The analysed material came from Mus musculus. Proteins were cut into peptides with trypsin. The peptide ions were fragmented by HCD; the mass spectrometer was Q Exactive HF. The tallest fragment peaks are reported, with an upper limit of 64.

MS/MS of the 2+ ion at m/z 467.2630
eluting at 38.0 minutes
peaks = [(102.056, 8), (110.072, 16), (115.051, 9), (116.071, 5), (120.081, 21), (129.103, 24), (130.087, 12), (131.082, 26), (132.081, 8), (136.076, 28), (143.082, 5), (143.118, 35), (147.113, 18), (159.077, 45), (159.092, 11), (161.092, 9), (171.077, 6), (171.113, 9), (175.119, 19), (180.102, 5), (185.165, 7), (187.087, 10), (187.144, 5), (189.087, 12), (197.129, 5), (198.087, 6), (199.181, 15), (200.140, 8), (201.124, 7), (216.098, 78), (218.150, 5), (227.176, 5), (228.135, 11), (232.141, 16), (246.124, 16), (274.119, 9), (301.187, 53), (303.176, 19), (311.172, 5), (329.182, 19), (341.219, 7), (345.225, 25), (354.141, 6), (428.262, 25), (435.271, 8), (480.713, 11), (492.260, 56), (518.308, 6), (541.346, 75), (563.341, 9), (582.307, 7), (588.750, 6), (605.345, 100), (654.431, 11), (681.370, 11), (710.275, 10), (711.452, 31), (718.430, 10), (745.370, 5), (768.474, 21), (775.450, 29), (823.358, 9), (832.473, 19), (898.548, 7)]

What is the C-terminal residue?
It is arginine (R).

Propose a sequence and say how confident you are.
TGGIIM(ox)LGR
Assignment confidence: confident, 99%

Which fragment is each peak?
605.345 = y5, 216.098 = b3, 541.346 = y5-CH4SO, 492.260 = y4, 301.187 = a4, 159.077 = b2, 143.118 = internal GI-CO, 711.452 = y7-CH4SO, 775.450 = y7, 131.082 = a2, 428.262 = y4-CH4SO, 345.225 = y3, 768.474 = y8-CH4SO, 832.473 = y8, 175.119 = y1, 329.182 = b4, 303.176 = y5++, 232.141 = y2, 199.181 = internal II-CO, 228.135 = internal GGI, 654.431 = y6-CH4SO, 718.430 = y6, 115.051 = internal GG, 171.113 = internal GI, 341.219 = internal GGII, 198.087 = b3-H2O, 227.176 = internal II, 311.172 = b4-H2O

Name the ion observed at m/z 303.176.
It is y5++ at m/z 303.176: the last 5 residues (IMLGR), charge 2+.